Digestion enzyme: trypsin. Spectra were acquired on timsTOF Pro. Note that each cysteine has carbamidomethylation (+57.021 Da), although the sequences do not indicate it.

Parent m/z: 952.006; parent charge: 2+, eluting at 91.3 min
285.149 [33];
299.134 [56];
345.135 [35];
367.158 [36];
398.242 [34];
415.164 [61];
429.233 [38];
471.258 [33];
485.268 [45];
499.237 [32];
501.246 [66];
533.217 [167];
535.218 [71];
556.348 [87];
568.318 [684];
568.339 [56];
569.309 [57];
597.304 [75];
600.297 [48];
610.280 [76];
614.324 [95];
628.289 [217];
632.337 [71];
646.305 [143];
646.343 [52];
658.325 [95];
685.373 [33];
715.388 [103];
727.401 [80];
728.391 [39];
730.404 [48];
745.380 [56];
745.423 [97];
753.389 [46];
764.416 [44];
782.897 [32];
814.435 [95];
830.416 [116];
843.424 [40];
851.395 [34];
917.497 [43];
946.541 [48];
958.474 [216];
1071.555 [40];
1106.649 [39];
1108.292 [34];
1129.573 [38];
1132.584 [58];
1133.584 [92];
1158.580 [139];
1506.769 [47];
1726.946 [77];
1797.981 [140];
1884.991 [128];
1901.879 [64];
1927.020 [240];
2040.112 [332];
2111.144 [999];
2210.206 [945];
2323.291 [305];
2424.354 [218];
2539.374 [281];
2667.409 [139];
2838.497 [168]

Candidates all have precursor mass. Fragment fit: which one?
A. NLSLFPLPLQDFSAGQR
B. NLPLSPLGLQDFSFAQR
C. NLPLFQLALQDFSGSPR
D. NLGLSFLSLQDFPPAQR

D, NLGLSFLSLQDFPPAQR.

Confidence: 99%
Ion assignments:
- y5, 568.318
- y8, 958.474
- y10, 1158.580
- y7, 830.416
- y6, 715.388
- b7, 745.423
- b6-H2O, 614.324
- b8-H2O, 814.435
- b7-H2O, 727.401
- b6, 632.337
- y13²⁺, 753.389
- b5, 485.268
- y9, 1071.555
- b7-NH3, 728.391
- b4, 398.242
- y4, 471.258
Probably co-isolated: STQDTIVALEALSEYALNRPQPPITK [z=3] - b5 533.217, b6 646.305, b11 1129.573, y15 1726.946, y16 1797.981, y17 1927.020, y18 2040.112, y19 2111.144, y20 2210.206, y21 2323.291, y22 2424.354, y23 2539.374